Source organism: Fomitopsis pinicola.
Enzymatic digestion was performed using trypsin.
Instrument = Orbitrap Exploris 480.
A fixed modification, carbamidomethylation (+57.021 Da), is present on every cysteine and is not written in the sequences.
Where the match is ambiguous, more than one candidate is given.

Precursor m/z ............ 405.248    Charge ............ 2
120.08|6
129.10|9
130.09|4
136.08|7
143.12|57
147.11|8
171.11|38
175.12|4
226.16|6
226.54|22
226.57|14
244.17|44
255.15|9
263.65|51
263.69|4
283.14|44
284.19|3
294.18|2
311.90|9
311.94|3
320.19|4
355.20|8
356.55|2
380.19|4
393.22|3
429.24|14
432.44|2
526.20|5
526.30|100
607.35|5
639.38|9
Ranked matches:
  GLLPGQPK (confident)
Modifications: none
Calculated monoisotopic mass: 808.4807 Da
Neutral mass: 808.481 Da
Order not shown by the fragments: G1-L2, G5-Q6
Fragment ions: 129.10 y1-H2O+; 130.09 y1-NH3+; 143.12 a2+; 147.11 y1+; 171.11 b2+; 226.16 y2-H2O+; 244.17 y2+; 263.65 y5++; 283.14 internal PGQ; 284.19 b3+; 320.19 y6++; 355.20 y3-NH3+; 380.19 internal PGQP; 429.24 y4+; 526.30 y5+; 639.38 y6+